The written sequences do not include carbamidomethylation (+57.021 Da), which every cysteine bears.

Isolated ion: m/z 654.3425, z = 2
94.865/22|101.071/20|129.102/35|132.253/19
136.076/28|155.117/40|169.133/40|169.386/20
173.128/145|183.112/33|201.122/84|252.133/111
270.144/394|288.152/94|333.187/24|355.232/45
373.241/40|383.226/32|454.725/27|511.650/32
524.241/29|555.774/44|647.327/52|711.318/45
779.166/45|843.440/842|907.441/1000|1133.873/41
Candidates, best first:
#1 LSSIPVM(ox)FNQR - 90%
Formula: C57H94N16O17S; Intensity explained: 56%; Cleavages seen: 4 of 10; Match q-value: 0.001; From protein: Aminopeptidase (GSPATT00019968001, A0DTA8); Position in protein: 434-444
Peak identities: 101.071: immonium Q, 173.128: a2, 183.112: b2-18, 201.122: b2, 270.144: b3-18, 288.152: b3, 383.226: b4-18, 647.327: y5-64, 711.318: y5, 907.441: y7

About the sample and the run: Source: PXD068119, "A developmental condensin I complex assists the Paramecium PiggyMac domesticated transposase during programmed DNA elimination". The material is from Paramecium tetraurelia. The study asks how the Paramecium PiggyMac (Pgm) domesticated transposase and its PgmL partners are targeted during programmed DNA elimination. Proximity labelling proteomes of Pgm and PgmL4a revealed condensin I subunits, and immunoprecipitations of a developmental condensin tested its physical links to the cleavage machinery. The protease used was trypsin. The experiment used timsTOF Pro 2 as its mass spectrometer.